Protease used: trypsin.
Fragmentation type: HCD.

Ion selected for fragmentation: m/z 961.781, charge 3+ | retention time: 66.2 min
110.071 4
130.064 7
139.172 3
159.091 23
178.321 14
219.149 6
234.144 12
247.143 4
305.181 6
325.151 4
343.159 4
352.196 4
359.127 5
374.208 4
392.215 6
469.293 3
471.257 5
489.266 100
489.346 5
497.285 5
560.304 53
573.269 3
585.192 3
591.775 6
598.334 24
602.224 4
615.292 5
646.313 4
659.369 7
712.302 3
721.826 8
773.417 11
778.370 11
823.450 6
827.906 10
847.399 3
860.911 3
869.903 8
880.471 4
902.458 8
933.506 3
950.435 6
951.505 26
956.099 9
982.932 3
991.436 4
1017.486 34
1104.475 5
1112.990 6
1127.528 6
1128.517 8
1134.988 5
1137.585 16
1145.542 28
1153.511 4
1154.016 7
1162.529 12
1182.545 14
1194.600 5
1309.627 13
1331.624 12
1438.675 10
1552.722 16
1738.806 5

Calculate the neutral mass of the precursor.
The calculation (m/z − 1.00728) × 3 returns 2882.321 Da.

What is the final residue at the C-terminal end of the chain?
Lysine, i.e. K.

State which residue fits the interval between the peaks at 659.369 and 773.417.
Measured gap 114.048 versus residue mass 114.043: a match to asparagine (N).

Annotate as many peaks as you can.
234.144 y2 +SK | 305.181 y3 +A | 392.215 y4 +S | 489.266 y5 +P | 560.304 y6 +A | 659.369 y7 +V | 773.417 y8 +N | 902.458 y9 +E | 1017.486 y10 +D | 1145.542 y11 +Q | 573.269 y11++ | 1331.624 y12 +W | 247.143 b2 +FV | 497.285 b4 +IH | 598.334 b5 +T | 823.450 b8 +PGA | 880.471 b9 +G | 951.505 b10 +A | 1137.585 b11 +W | 1194.600 b12 +G | 1309.627 b13 +D | 1438.675 b14 +E | 1552.722 b15 +N | 1738.806 b16 +W | 869.903 b16++ | 991.436 b18++ +QD | 1112.990 b20++ +EN | 1162.529 b21++ +V | 374.208 y4-H2O | 471.257 y5-H2O | 1127.528 y11-H2O | 1128.517 y11-NH3 | 1134.988 y22-NH3++ | 933.506 b10-H2O | 646.313 b13-H2O++ | 860.911 b16-H2O++ | 982.932 b18-NH3++ | 1104.475 b20-NH3++ | 1153.511 b21-H2O++ | 1154.016 b21-NH3++ | 219.149 a2 | 469.293 a4 | 956.099 precursor-NH3+++ | 325.151 ENV-H2O internal | 343.159 ENV internal | 352.196 IHT internal | 110.071 immonium H | 159.091 immonium W

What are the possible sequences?
FVIHTPGAGAWGDENWQDENVAPSASK (99%)

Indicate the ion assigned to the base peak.
Peak at m/z 489.266, assigned y5: the last 5 residues (PSASK), charge 1+.

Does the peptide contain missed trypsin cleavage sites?
There are none.

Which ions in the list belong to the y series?
y2, y3, y4, y5, y6, y7, y8, y9, y10, y11 and y12.

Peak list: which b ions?
b2, b4, b5, b8, b9, b10, b11, b12, b13, b14, b15, b16, b18, b20 and b21.